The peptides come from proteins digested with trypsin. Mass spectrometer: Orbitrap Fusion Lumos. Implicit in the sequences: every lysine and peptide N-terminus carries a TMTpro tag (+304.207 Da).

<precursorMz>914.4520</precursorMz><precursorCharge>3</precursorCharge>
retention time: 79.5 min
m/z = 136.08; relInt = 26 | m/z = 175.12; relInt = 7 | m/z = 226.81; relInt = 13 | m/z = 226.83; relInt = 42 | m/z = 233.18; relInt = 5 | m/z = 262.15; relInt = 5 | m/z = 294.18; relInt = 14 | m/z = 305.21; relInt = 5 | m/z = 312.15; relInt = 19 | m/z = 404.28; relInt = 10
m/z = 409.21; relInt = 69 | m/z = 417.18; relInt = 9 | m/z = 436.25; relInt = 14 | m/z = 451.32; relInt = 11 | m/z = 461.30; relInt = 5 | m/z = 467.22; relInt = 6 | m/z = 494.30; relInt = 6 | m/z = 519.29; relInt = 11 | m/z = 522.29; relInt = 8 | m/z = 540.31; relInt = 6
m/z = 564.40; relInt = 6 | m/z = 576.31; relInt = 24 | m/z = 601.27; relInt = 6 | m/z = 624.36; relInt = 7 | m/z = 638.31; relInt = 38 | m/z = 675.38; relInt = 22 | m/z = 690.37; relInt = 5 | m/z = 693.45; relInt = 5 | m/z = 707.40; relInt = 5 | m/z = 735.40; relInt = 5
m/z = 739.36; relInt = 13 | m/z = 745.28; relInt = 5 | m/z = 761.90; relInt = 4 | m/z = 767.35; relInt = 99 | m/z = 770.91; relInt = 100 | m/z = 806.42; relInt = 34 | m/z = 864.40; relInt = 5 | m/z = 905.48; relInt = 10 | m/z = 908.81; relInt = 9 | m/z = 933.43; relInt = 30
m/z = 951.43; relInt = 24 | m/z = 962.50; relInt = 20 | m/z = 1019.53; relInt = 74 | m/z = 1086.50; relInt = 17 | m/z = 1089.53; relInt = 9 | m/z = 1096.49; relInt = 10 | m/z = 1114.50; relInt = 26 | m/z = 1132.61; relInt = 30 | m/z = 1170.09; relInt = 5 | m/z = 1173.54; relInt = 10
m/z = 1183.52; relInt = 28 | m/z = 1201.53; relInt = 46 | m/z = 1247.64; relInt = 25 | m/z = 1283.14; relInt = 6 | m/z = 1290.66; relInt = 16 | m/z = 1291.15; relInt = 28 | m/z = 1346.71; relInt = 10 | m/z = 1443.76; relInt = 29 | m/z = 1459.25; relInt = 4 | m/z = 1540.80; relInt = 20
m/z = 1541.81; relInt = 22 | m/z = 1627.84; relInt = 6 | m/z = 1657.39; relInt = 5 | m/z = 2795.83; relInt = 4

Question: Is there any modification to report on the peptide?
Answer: Negative.

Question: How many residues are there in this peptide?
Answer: It has 24 residues.

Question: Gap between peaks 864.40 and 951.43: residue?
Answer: It works out to 87.03, which fits serine (S) (residue mass 87.03).

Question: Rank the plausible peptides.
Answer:
1. MSDEPSYSPPVDIGGVMVGGTVSR 99%

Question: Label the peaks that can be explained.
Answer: Y immonium at 136.08 | y1 at 175.12 | y2 at 262.15 | int(PPV) at 294.18 | tag ion at 305.21 | int(PVD) at 312.15 | int(PPVD) at 409.21 | b1 at 436.25 | y5 at 519.29 | int(PPVDI) at 522.29 | y6 at 576.31 | b3 at 638.31 | y7 at 675.38 | a4 at 739.36 | y16-H2O^2 at 761.90 | b4 at 767.35 | y16^2 at 770.91 | y8 at 806.42 | b5 at 864.40 | y9 at 905.48 | b6-H2O at 933.43 | b6 at 951.43 | y10 at 962.50 | y11 at 1019.53 | a7 at 1086.50 | b7-H2O at 1096.49 | b7 at 1114.50 | y12 at 1132.61 | a8 at 1173.54 | b8-H2O at 1183.52 | b8 at 1201.53 | y13 at 1247.64 | y14 at 1346.71 | y15 at 1443.76 | y16 at 1540.80 | y16 M+1 at 1541.81 | y17 at 1627.84

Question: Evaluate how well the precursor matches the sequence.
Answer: The computed m/z is 914.4530; the error is therefore -1.1 ppm.

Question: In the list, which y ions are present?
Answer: y1, y2, y5, y6, y7, y8, y9, y10, y11, y12, y13, y14, y15, y16 and y17.